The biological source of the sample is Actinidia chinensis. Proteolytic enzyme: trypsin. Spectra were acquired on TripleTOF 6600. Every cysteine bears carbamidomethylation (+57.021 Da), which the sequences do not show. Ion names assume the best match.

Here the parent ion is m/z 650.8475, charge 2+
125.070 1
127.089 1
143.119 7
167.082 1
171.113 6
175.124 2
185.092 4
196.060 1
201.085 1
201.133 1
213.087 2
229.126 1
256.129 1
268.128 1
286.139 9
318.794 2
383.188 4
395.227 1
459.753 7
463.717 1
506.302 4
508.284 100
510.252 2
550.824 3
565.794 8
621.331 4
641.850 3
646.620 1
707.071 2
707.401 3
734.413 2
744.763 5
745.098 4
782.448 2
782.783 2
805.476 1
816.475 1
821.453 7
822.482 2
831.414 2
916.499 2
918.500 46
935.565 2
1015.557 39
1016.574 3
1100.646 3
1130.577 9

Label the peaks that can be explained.
506.302: y4, 621.331: y5 +D, 734.413: y6 +L, 821.453: y7 +S, 918.500: y8 +P, 459.753: y8++, 1015.557: y9 +P, 508.284: y9++, 1130.577: y10 +D, 565.794: y10++, 171.113: b2 +GI, 286.139: b3 +D, 383.188: b4 +P, 229.126: y2-NH3, 268.128: b3-H2O, 143.119: a2, 641.850: prec-H2O++, 167.082: internal PS-H2O, 185.092: internal PS, 213.087: internal DP, 395.227: internal PPSL, 510.252: internal PPSLD

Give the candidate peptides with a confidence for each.
GIDPPSLDFLAR
Match probability: 0.99
Other possibilities: -

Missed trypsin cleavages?
Zero.